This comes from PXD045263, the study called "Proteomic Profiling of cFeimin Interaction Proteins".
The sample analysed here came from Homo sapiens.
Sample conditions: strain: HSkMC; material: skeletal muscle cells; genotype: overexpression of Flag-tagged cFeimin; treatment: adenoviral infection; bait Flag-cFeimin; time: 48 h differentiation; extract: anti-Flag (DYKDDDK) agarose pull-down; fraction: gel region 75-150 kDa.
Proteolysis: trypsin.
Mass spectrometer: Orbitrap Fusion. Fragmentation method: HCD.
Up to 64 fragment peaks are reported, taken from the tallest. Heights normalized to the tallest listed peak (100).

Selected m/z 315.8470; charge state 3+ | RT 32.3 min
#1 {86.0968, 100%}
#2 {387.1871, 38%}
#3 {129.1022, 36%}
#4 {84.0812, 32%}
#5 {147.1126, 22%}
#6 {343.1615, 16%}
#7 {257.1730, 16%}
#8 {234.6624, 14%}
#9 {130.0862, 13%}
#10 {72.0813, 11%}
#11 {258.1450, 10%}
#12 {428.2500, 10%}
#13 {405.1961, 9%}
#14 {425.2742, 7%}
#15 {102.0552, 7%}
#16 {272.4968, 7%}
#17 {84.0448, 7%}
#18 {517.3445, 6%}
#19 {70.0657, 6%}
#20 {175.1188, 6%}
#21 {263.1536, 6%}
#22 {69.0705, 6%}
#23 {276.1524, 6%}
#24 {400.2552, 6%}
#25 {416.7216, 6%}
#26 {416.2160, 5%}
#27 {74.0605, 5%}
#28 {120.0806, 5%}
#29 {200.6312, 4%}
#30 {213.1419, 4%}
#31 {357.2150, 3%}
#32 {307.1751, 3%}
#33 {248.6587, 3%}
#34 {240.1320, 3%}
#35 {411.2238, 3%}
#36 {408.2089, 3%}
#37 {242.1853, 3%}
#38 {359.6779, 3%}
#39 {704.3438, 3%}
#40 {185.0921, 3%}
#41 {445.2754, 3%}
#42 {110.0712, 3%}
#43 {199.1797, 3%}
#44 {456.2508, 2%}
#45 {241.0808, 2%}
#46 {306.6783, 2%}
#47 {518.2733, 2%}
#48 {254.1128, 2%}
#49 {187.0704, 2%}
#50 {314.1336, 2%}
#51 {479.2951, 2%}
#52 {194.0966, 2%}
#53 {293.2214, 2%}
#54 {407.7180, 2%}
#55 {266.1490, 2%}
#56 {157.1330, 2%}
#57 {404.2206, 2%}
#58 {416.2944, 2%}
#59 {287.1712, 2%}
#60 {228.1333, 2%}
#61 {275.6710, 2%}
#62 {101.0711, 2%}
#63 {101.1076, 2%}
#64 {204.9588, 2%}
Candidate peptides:
1. LKDAIEEK (confident)
From protein: Unconventional myosin-Ib (MYO1B, O43795)
Taxon: Homo sapiens
Peak annotations:
m/z 74.0605: y1++
m/z 84.0448: immonium E-H2O
m/z 84.0812: immonium K-NH3
m/z 86.0968: immonium L/I
m/z 101.1076: immonium K
m/z 102.0552: immonium E
m/z 129.1022: y1-H2O
m/z 130.0862: y1-NH3
m/z 147.1126: y1
m/z 187.0704: int. DA
m/z 194.0966: y3-H2O++
m/z 242.1853: b2
m/z 258.1450: y2-H2O
m/z 276.1524: y2
m/z 357.2150: b3
m/z 387.1871: y3-H2O
m/z 400.2552: a4
m/z 405.1961: y3
m/z 407.7180: y7-H2O++
m/z 408.2089: y7-NH3++
m/z 411.2238: b4-NH3
m/z 416.7216: y7++
m/z 428.2500: b4
m/z 518.2733: y4
m/z 704.3438: y6